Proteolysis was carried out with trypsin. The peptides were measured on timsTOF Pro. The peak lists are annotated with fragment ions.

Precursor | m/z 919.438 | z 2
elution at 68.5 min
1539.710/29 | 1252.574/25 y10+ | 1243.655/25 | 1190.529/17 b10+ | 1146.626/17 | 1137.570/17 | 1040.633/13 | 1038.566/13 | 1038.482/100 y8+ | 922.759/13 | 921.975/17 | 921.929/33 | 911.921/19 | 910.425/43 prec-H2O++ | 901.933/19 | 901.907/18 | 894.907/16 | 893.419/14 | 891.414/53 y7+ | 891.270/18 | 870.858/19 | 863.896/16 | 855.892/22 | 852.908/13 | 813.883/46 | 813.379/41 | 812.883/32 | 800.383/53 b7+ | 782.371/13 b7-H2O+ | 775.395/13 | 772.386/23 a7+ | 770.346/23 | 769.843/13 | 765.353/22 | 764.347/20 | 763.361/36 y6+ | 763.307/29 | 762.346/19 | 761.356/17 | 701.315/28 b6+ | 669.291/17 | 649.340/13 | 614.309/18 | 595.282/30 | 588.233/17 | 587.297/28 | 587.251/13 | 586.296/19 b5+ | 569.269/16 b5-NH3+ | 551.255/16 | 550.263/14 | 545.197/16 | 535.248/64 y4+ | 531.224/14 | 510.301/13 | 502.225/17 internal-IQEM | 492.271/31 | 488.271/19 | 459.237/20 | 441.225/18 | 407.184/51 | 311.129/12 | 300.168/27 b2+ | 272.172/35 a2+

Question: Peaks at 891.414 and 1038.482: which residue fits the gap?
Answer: Difference 147.068, in line with phenylalanine (F) (residue mass 147.068).

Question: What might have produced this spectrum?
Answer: LWGTQDVFQDIQEMK, 99%

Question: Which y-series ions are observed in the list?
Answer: y4, y6, y7, y8 and y10.

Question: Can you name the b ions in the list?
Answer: b2, b5, b6, b7 and b10.

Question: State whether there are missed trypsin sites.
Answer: Zero missed sites.